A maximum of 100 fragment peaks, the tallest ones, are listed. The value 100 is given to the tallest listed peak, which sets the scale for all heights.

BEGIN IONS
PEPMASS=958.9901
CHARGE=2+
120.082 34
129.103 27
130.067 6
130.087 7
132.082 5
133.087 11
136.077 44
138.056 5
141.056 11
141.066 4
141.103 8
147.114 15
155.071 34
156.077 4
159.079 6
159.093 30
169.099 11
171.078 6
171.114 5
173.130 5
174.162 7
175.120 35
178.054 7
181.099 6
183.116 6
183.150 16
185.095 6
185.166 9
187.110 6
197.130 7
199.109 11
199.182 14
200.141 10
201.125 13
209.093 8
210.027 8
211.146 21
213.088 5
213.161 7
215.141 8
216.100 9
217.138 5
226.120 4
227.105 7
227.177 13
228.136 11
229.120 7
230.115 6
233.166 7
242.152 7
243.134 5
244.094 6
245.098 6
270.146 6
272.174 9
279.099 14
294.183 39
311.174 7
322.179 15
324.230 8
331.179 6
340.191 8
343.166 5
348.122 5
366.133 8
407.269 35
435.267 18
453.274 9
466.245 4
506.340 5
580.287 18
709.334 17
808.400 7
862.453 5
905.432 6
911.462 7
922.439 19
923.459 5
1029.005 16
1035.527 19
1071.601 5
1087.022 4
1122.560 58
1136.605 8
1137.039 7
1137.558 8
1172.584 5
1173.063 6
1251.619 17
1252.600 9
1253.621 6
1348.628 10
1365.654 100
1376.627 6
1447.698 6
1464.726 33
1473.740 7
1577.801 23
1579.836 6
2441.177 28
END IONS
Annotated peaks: 175.12 is y1, 466.25 is y4, 580.29 is y5, 709.33 is y6, 808.40 is y7, 922.44 is y8, 1035.53 is y9, 1122.56 is y10, 1251.62 is y11, 1365.65 is y12, 1464.73 is y13, 1577.80 is y14, 227.11 is b2, 340.19 is b3, 453.27 is b4, 905.43 is y8-NH3, 1348.63 is y12-NH3, 1447.70 is y13-NH3, 209.09 is b2-H2O, 322.18 is b3-H2O, 435.27 is b4-H2O, 199.11 is a2, 324.23 is internal PLL, 343.17 is internal VNE, 120.08 is Imm-F
Putative IDs:
- EPLLVNESLNVENSGFR	0.99
Mods: none
Calculated mass: 1915.9640 Da
Protein: Biorientation of chromosomes in cell division protein 1-like 1 (BOD1L1, Q8NFC6)
Residues the ladder does not order: E1-P2, S14-F16

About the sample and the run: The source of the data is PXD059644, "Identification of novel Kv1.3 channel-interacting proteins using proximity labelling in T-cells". The biological material was derived from Homo sapiens. The protease here was trypsin. MS instrument: Q Exactive. Fragments with a clear isotope pattern were recalculated as singly charged ions.